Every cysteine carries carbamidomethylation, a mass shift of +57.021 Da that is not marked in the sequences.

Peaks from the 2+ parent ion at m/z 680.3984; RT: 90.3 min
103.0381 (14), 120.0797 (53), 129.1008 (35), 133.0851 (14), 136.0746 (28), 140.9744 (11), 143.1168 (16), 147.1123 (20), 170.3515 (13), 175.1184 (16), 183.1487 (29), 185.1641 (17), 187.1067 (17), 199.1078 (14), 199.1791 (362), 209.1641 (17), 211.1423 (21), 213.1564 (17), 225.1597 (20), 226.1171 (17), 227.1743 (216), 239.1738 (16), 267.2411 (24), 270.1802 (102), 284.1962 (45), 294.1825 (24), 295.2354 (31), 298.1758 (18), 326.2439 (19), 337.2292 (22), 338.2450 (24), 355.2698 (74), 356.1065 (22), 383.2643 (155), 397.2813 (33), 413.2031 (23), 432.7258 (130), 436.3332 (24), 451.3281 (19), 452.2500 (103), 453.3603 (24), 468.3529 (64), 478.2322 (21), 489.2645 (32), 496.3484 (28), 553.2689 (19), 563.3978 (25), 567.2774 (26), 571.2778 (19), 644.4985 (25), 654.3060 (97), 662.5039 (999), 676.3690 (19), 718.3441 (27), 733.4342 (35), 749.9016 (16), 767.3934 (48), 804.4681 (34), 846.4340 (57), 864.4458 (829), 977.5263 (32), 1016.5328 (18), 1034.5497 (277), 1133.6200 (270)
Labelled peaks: 147.1123 (y1), 294.1825 (y2), 452.2500 (y4), 567.2774 (y5), 654.3060 (y6), 767.3934 (y7), 864.4458 (y8), 432.7258 (y8^2), 977.5263 (y9), 489.2645 (y9^2), 1034.5497 (y10), 1133.6200 (y11), 227.1743 (b2), 326.2439 (b3), 383.2643 (b4), 496.3484 (b5), 129.1008 (y1-18), 846.4340 (y8-18), 1016.5328 (y10-18), 209.1641 (b2-18), 199.1791 (a2), 355.2698 (a4), 468.3529 (a5), 183.1487 (internal LP-28), 211.1423 (internal LP), 270.1802 (internal IVG), 298.1758 (internal PLS), 413.2031 (internal PLSD), 120.0797 (Imm-F)
Candidates, best first:
- LIVGLPLSDGTFK: 0.99
Mods: none | Elemental formula: C64H106N14O18 | Precursor mass error: +1.0 ppm | Share of listed intensity explained: 65% | Cleavages seen: 10 of 12 | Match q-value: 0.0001 | Species: Pisum sativum | Order not fixed by the main ion series: G10-T11

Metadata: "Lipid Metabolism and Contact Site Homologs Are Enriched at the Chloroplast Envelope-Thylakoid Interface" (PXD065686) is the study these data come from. Biological source: Lathyrus oleraceus. Recorded for this sample: material: chloroplast membrane fraction; extract: sucrose gradient membrane fraction, in-gel tryptic digest. Proteins were subjected to digestion with trypsin. The data come from Orbitrap Eclipse.